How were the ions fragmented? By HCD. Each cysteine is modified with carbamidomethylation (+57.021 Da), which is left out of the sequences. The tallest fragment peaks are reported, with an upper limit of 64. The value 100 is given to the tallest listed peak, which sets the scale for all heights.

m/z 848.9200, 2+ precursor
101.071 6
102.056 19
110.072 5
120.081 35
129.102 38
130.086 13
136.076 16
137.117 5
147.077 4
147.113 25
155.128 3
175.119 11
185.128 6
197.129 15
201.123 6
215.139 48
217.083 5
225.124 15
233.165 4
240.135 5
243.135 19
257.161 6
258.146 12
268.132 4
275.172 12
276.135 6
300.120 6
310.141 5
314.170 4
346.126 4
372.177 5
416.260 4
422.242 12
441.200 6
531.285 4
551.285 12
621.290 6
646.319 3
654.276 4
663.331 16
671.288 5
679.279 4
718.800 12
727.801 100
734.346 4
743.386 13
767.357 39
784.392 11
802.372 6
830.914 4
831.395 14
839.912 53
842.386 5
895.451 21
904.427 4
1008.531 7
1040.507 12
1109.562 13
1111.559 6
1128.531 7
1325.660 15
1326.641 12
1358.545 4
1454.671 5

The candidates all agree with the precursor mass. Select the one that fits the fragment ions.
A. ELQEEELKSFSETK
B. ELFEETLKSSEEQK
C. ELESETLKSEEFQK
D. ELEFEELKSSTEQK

C, i.e. ELESETLKSEEFQK. b and y ions that find a matching peak: 4 for A, 4 for B, 14 for C and 7 for D.

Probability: 0.99
Fragment assignments: 839.91: precursor-H2O 2+, 215.14: a2, 767.36: y6, 129.10: y1-H2O, 120.08: imm(F), 147.11: y1, 895.45: y7, 243.14: b2, 102.06: a1, 663.33: y11 2+, 225.12: b2-H2O, 1325.66: y11, 130.09: y1-NH3, 1109.56: y9, 258.15: y2-NH3, 275.17: y2, 422.24: y3, 551.29: y4, 784.39: y13 2+, 1008.53: y8, 1128.53: b10-H2O, 101.07: imm(Q), 802.37: b7, 276.14: int FQ, 257.16: y2-H2O, 441.20: b4-H2O, 671.29: b6-H2O, 372.18: b3, 217.08: int ES, 346.13: int ESE